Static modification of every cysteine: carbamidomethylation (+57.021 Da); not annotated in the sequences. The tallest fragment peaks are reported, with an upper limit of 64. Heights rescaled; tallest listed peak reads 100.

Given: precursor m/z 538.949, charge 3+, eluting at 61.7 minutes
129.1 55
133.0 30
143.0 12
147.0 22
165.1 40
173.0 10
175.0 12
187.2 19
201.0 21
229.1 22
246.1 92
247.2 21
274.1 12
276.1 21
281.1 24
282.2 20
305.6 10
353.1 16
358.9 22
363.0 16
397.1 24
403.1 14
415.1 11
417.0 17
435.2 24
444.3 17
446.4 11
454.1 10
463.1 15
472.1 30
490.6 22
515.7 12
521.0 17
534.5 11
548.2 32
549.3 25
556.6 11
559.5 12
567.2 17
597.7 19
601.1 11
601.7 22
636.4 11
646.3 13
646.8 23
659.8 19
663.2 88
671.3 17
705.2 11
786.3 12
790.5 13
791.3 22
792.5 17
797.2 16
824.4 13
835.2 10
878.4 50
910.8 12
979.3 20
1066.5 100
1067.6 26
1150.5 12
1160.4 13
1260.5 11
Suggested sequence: CLFQSTSKDLLFR
Confidence: firm, 99%
PTMs: only the fixed ones; Monoisotopic mass: 1613.8236 Da; Share of listed intensity explained: 44%; Cleavage: one end was not made by the enzyme; Residues the ladder does not order: C1-L2, L11-F12
Ion assignments: [(133.0, "a1"), (175.0, "y1"), (246.1, "a2"), (274.1, "b2"), (403.1, "b3-H2O"), (435.2, "y3"), (490.6, "y8 2+"), (534.5, "b9 2+"), (548.2, "y4"), (597.7, "y10 2+"), (646.3, "y5-NH3"), (663.2, "y5"), (671.3, "y11 2+"), (791.3, "y6"), (824.4, "b7"), (878.4, "y7"), (979.3, "y8"), (1066.5, "y9"), (1067.6, "y9 M+1")]

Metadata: Digestion of the proteins employed trypsin. Fragmentation type: HCD. Fragment m/z values are accurate only to about 0.5.